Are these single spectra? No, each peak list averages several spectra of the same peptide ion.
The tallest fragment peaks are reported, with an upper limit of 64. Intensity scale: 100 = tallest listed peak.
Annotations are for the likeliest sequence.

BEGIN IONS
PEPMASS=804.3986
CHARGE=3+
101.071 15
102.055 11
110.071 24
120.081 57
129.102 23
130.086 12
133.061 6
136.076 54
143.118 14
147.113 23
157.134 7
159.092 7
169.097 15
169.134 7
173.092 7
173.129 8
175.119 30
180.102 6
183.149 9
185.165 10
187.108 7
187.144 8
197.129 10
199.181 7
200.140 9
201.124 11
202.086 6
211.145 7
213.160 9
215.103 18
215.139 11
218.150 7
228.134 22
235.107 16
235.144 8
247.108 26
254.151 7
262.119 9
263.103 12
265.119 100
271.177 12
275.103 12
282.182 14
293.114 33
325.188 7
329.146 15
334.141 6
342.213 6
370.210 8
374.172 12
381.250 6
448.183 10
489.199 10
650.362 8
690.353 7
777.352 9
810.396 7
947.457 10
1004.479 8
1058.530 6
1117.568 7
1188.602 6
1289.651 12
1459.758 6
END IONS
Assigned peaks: 133.061 = y1 +N, 650.362 = y6, 810.396 = y7 +C[+57.0215], 947.457 = y8 +H, 1004.479 = y9 +G, 1117.568 = y10 +L, 1188.602 = y11 +A, 1289.651 = y12 +T, 1459.758 = y14 +AV, 293.114 = b2 +EY, 215.103 = y2-NH3, 275.103 = b2-H2O, 374.172 = b3-H2O, 489.199 = b4-H2O, 102.055 = a1, 265.119 = a2, 169.097 = int. PA, 173.092 = int. TA, 173.129 = int. VT-CO, 185.165 = int. LV-CO, 201.124 = int. VT, 213.160 = int. LV, 228.134 = int. GGI, 235.107 = int. DF-CO, 263.103 = int. DF, 282.182 = int. PAL, 334.141 = int. DFA, 381.250 = int. PALV, 110.071 = imm. H, 120.081 = imm. F, 136.076 = imm. Y
Top hit: EYVDFAGGIAVTALGHC[+57.0215]HPALVN
Probability correct: 90%
Elemental formula: C108H163N29O32S
Calculated monoisotopic mass: 2410.1740 Da
Bonds covered: 10 of 22
Protein: Acetylornithine/succinyldiaminopimelate aminotransferase (argD, P18335)
Location: 43-65
Stretches of unproven order: E1-Y2, V3-I9, A10-V11, H18-V22

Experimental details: The sample was sourced from Escherichia coli. Ion dissociation was performed by HCD.